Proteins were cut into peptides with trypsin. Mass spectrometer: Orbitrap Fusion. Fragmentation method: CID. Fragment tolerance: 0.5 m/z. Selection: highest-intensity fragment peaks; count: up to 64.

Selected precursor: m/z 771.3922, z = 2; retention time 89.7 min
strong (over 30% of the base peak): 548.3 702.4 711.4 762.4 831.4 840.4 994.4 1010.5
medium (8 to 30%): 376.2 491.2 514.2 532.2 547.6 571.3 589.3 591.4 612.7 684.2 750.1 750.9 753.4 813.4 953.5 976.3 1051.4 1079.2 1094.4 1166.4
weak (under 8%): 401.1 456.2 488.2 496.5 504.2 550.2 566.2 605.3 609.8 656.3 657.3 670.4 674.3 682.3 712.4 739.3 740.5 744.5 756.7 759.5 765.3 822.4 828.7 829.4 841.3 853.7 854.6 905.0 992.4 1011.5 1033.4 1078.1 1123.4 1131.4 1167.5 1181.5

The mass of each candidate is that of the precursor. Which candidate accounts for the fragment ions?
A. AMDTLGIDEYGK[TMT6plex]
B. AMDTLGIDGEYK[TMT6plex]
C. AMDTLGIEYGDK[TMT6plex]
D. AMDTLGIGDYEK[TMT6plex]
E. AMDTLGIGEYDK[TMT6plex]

It's C: AMDTLGIEYGDK[TMT6plex]. Ion matches (b and y): 11 for A, 11 for B, 17 for C, 12 for D and 14 for E.

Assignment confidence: 0.99
Marked peaks:
376.2,y1+
491.2,y2+
548.3,y3+
711.4,y4+
840.4,y5+
953.5,y6+
1010.5,y7+
612.7,y9++
670.4,y10++
532.2,b5+
589.3,b6+
702.4,b7+
831.4,b8+
994.4,b9+
1051.4,b10+
1166.4,b11+
822.4,y5-H2O+
992.4,y7-H2O+
401.1,b4-H2O+
514.2,b5-H2O+
571.3,b6-H2O+
684.2,b7-H2O+
813.4,b8-H2O+
1033.4,b10-H2O+
504.2,a5+
674.3,a7+
762.4,parent-H2O++
712.4,y4+ isotope
841.3,y5+ isotope
1011.5,y7+ isotope
1167.5,b11+ isotope